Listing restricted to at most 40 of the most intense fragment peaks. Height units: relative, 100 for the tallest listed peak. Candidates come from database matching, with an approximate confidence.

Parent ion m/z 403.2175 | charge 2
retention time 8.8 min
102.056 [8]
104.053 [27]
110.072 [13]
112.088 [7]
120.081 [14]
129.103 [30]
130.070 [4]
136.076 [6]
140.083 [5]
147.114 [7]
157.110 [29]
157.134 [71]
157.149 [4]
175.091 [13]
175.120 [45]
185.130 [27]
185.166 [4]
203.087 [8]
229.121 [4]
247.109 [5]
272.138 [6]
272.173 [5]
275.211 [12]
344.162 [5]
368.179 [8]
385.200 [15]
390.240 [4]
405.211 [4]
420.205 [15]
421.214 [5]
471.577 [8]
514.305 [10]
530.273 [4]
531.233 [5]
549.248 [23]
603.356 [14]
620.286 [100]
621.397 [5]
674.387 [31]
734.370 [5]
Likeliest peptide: MANVDKK (confidence 95%)
PTMs: none
Calculated mass: 804.4164 Da
Backbone bonds with an ion: 5 of 6
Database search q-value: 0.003
Protein: UPF0229 protein ABC1477 (DEACI_1901, A0A8S0XWT2)
Order not fixed by the main ion series: N3-V4
Peak labels:
147.114 y1 +K
275.211 y2 +K
390.240 y3 +D
603.356 y5 +NV
674.387 y6 +A
203.087 b2 +MA
531.233 b5 +NVD
129.103 y1-18
175.091 a2
104.053 imm(M)

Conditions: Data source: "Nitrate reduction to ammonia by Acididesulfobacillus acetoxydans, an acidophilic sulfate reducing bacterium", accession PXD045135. The analysed material came from Acididesulfobacillus acetoxydans. The sample: strain: DSM 29876; material: cells; medium: anoxic basal medium with glycerol and yeast extract; time: mid-exponential phase; treatment: sulfate as electron acceptor (20 mM sulfate). Enzyme used for proteolysis: trypsin. Instrument used: Orbitrap Exploris 480. Fragmentation used: HCD.